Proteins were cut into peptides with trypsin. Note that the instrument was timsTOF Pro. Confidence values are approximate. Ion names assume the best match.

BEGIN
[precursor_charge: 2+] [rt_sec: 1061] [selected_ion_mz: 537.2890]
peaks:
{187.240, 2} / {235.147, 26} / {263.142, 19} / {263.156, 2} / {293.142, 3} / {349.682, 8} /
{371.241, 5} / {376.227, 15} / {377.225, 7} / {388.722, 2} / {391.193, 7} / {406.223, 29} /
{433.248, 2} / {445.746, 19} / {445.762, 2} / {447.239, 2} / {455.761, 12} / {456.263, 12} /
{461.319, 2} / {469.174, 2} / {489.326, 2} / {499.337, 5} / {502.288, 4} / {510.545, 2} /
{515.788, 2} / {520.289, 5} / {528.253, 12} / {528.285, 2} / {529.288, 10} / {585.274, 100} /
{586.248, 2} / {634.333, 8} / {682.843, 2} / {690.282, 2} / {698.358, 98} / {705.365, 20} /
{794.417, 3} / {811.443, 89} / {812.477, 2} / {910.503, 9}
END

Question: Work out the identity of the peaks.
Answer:
391.193	y3
528.253	y4
585.274	y5
293.142	y5^2
698.358	y6
349.682	y6^2
811.443	y7
406.223	y7^2
910.503	y8
455.761	y8^2
263.142	b2
376.227	b3
794.417	y7-NH3
447.239	y8-NH3^2
235.147	a2
528.285	prec-H2O^2
456.263	y8^2 M+1

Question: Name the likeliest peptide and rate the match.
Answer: YVILGHSER - 0.99

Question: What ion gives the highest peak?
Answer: m/z 585.274 is assigned as y5, that is, the last 5 residues (GHSER), charge 1+.

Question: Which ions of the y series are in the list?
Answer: y3, y4, y5, y6, y7 and y8.